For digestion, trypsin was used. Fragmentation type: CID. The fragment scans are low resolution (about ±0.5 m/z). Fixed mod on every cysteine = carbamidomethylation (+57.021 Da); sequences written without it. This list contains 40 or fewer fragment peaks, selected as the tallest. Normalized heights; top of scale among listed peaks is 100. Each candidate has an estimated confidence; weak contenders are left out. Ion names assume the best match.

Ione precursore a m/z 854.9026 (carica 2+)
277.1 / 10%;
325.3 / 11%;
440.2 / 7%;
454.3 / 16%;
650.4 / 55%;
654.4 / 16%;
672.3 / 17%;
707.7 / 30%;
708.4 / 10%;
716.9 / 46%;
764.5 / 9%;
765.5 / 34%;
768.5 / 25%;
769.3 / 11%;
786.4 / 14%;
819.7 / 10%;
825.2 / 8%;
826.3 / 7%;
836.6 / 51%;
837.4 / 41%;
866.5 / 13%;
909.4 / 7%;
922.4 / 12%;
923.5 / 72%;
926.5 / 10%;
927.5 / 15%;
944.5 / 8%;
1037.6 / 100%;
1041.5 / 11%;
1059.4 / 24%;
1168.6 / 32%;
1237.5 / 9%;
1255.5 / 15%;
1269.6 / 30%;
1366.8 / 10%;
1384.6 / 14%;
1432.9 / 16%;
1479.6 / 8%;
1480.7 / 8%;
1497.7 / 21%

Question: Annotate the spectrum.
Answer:
b2	277.1
y3	325.3
b3	440.2
y4	454.3
y6	650.4
b5-H2O	654.4
b5	672.3
y13(2+)	716.9
y7	765.5
b6	786.4
b7-H2O	825.2
y8	866.5
y9	923.5
b8-H2O	926.5
b8	944.5
y10	1037.6
b9-H2O	1041.5
b9	1059.4
y11	1168.6
b11-H2O	1237.5
b11	1255.5
y12	1269.6
b12	1384.6
y13	1432.9
b13-H2O	1479.6
b13	1497.7

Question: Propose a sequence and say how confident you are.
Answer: FEYTMNGTDPVELGK[Label:13C(6)15N(2)] (0.99)

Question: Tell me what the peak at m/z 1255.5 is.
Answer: m/z 1255.5 represents b11, namely the first 11 residues (FEYTMNGTDPV), charge 1+.

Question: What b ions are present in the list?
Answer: b2, b3, b5, b6, b8, b9, b11, b12 and b13.